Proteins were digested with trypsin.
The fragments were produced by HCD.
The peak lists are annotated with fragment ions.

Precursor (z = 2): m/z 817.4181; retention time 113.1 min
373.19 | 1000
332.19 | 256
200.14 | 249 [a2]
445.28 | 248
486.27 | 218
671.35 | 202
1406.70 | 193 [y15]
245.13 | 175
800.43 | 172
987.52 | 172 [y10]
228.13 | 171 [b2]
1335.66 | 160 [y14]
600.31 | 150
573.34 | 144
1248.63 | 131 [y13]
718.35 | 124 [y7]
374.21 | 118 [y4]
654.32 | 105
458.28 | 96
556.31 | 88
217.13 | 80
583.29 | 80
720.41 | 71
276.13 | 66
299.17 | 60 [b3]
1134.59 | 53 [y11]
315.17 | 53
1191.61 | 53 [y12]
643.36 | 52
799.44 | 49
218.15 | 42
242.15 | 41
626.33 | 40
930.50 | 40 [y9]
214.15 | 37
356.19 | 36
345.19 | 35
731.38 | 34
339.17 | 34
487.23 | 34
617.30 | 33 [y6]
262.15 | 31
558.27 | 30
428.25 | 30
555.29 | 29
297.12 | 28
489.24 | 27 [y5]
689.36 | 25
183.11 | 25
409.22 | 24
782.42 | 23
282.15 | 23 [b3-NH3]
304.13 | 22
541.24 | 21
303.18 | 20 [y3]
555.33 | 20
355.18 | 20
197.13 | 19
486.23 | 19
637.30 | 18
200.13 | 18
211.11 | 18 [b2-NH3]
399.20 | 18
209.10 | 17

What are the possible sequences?
NIASGGFGLVTQDAAGR (prob. 0.99)

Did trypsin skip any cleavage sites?
No site was missed.

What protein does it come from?
Calcineurin-like phosphoesterase domain-containing protein (CT0725, Q8KEG4), residues 499 to 515.